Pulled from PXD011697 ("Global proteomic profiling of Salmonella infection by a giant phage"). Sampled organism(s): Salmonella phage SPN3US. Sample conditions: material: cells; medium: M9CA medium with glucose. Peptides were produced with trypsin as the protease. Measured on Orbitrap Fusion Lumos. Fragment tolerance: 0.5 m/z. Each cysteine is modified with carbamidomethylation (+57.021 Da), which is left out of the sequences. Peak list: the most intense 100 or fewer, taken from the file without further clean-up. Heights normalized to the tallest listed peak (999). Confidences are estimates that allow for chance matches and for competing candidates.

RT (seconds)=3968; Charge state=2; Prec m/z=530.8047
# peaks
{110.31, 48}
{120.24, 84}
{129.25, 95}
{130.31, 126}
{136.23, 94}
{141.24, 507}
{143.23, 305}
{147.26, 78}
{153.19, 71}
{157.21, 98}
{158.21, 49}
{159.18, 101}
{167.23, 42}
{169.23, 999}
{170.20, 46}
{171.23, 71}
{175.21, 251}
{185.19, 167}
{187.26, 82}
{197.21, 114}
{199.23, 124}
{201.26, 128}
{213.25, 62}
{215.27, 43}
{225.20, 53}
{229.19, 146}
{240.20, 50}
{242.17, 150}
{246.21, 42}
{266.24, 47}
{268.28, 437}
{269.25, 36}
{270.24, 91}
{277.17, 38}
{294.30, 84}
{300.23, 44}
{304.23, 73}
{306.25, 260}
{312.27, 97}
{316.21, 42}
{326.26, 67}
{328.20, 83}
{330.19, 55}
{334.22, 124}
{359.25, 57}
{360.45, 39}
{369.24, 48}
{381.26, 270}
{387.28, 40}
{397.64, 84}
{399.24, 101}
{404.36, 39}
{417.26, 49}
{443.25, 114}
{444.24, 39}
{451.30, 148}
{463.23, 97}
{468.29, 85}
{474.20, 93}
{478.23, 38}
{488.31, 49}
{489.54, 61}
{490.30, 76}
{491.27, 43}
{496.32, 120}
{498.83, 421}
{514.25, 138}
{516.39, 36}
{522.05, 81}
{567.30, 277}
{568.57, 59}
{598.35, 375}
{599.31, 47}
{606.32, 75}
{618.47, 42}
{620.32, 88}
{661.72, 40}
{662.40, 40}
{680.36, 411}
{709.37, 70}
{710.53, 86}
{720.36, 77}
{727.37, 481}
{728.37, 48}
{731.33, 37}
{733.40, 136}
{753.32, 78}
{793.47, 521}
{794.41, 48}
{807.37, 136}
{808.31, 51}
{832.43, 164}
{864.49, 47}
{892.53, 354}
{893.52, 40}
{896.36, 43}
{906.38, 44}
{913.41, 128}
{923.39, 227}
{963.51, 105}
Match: (+26)-AAVLLADSFK
Certainty: probable, 85%
Modifications: an acetaldehyde adduct on the N-terminus
Calculated monoisotopic mass: 1059.5964 Da
Error: -1.5 ppm
Matched peaks: b2 at 169.23, y7 at 793.47, a2 at 141.24, b3 at 268.28, y6 at 680.36, y8 at 892.53, y5 at 567.30, y3 or b4 at 381.26, y4 at 496.32, y9 at 963.51, y2 at 294.30, imm. F at 120.24, parent-H2O^2 at 522.05, y1 at 147.26, a3 at 240.20, y7 iso1 at 794.41, y8 iso1 at 893.52, y4-H2O at 478.23, y2-NH3 at 277.17